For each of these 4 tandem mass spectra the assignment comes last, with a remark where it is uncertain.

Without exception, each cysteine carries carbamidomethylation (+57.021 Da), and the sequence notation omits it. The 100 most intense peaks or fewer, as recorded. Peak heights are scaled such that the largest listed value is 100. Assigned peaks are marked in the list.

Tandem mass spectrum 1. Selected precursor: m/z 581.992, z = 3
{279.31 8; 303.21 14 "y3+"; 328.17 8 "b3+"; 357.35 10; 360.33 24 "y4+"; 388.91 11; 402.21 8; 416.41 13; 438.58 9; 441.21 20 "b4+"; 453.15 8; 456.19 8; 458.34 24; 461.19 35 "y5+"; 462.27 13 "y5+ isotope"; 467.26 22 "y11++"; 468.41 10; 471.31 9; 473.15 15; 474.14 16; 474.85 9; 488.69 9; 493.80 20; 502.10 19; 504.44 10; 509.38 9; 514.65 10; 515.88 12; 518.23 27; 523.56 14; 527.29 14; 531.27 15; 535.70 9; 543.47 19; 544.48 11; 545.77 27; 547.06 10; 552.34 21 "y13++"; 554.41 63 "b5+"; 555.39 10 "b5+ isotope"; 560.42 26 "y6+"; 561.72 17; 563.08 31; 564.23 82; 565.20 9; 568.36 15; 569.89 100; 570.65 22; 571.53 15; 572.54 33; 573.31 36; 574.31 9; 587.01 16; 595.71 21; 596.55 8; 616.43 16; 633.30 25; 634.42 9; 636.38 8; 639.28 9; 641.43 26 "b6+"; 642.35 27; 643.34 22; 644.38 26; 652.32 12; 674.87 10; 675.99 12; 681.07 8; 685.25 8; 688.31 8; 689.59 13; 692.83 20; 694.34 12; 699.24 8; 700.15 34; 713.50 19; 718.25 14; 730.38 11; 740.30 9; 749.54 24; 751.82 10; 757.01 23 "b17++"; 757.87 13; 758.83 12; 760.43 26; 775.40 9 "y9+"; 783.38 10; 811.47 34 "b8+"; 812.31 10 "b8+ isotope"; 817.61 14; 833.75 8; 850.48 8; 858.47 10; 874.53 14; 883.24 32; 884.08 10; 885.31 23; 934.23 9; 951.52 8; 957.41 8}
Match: IDVLISGIGTGGTVTGAGR [0.99]
Formula: C74H130N22O26; Protein's organism: Ceratopteris richardii

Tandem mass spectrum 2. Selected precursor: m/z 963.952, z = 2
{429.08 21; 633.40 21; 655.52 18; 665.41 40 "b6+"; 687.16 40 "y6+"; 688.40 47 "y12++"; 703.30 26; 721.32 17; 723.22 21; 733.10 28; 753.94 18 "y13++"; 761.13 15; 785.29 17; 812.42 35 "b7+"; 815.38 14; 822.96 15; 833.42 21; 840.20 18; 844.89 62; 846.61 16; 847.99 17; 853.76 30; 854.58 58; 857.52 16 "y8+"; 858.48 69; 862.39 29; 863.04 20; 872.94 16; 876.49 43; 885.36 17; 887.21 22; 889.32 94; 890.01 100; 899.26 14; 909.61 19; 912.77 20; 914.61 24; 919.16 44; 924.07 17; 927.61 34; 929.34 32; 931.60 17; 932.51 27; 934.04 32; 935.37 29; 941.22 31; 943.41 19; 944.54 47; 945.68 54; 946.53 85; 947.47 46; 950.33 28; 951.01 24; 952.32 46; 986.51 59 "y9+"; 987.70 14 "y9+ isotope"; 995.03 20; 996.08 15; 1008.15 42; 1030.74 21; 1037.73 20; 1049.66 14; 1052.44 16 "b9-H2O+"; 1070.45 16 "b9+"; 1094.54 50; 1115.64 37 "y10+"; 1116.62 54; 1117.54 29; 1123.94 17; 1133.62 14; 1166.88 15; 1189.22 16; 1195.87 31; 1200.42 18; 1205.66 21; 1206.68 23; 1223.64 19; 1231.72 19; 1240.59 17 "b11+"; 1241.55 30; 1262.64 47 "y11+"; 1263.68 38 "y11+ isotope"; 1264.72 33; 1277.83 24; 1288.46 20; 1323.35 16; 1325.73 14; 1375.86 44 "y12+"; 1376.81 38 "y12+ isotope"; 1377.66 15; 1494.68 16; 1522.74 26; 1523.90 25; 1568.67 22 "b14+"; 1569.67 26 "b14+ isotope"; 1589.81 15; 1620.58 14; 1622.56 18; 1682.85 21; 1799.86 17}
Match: ASM[+15.9949]DMIFEEGLDNVIAR [0.75] or ASMDM[+15.9949]IFEEGLDNVIAR [0.25]
The doubt is over which residue is modified.
Protein's organism: Ceratopteris richardii

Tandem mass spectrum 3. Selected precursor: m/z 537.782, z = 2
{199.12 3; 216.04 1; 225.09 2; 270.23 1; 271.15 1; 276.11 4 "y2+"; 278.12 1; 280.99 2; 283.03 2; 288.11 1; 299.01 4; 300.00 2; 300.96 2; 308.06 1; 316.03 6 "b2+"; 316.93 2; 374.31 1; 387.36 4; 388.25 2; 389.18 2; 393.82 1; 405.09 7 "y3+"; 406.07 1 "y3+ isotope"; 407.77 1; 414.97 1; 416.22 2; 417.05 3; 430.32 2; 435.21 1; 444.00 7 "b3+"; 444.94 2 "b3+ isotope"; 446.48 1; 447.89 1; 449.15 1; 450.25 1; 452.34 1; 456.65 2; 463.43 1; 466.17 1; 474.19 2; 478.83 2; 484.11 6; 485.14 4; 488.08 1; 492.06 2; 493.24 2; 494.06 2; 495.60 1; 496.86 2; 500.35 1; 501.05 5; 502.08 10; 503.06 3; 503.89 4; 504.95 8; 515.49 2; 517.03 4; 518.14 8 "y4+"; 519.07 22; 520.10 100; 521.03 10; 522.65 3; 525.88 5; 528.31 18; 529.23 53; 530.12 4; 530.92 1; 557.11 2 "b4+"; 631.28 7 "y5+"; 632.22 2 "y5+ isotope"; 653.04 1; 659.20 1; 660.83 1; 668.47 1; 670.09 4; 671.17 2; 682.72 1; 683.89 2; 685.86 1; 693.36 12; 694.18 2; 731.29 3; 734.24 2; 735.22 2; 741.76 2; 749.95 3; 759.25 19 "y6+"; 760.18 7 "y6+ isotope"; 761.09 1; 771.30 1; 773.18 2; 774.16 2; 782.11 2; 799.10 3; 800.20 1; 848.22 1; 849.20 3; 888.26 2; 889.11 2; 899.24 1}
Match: WEQLLETR [0.99]
Formula: C48H75N13O15; Protein's organism: Ceratopteris richardii

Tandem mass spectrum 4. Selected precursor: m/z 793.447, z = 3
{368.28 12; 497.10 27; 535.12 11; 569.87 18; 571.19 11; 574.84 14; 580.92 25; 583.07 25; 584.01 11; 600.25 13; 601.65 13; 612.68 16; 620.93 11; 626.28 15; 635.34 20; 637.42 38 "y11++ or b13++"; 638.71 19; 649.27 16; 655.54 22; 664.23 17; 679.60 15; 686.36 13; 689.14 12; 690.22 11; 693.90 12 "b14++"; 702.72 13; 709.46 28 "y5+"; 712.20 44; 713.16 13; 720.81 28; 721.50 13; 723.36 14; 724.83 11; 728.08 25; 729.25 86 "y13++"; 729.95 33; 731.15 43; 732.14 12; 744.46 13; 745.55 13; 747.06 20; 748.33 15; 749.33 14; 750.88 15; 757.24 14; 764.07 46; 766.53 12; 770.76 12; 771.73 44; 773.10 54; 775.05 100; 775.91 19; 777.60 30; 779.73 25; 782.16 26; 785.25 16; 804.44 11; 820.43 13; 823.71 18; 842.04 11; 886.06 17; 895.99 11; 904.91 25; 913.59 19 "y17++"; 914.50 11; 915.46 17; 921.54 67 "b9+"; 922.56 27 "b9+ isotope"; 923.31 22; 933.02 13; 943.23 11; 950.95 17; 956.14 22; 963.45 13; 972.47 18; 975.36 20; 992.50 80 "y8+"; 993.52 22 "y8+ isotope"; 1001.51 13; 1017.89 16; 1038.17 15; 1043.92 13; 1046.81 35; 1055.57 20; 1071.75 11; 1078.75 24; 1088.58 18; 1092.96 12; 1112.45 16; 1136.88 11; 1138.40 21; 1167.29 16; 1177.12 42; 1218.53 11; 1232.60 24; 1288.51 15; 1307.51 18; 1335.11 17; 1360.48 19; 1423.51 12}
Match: LIVLNGPLTPSAPLPSVFQQMR [0.90]
Formula: C109H180N28O29S; Protein's organism: Ceratopteris richardii

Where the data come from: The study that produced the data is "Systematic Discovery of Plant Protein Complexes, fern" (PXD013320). The biological material was derived from Ceratopteris richardii. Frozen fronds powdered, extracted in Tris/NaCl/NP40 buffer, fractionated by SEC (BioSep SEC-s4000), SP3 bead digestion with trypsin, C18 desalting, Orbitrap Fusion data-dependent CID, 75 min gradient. Proteins were digested with trypsin. Acquired on Orbitrap Fusion. Fragment tolerance: 0.5 m/z.